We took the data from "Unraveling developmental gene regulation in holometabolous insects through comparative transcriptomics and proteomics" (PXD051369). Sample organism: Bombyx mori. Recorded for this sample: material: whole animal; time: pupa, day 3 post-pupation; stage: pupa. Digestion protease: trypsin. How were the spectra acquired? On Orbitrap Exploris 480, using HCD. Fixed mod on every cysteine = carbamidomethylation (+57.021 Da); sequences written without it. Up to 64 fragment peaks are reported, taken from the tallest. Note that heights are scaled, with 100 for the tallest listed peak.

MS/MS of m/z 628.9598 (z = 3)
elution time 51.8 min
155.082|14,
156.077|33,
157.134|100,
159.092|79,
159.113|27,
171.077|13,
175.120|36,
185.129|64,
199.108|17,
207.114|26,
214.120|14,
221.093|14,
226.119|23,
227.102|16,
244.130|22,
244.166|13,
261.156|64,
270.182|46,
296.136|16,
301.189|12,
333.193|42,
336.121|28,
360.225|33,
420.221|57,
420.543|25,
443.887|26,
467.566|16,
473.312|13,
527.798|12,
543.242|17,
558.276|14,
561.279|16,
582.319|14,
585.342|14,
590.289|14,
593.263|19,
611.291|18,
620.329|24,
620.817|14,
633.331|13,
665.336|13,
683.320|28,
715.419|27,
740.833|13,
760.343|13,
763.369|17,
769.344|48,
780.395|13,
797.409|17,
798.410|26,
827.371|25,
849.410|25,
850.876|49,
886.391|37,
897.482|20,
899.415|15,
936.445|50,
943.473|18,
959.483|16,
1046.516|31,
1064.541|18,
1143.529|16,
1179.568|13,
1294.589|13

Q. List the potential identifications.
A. IAYGDAN[Deamidated]DKSSENVSWK (confidence 98%)

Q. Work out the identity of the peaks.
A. a(2) 157.13 | W immonium 159.09 | b(2) 185.13 | y(3) 420.22 | y(8) 936.45 | y(15)^2 850.88 | y(14)^2 769.34 | y(2) 333.19 | y(16)^2 886.39 | y(12)^2 683.32 | int YGD 336.12 | y(7) 849.41 | int DK 244.13 | y(9) 1064.54 | int YG 221.09 | y(10)^2 590.29 | int NV 214.12 | y(13)^2 740.83 | y(14)-H2O^2 760.34 | y(5) 633.33 | y(10) 1179.57 | y(11) 1294.59

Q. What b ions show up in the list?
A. b2.

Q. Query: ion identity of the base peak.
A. That's a(2) at m/z 157.134, in other words the first 2 residues (IA), charge 1+, minus CO.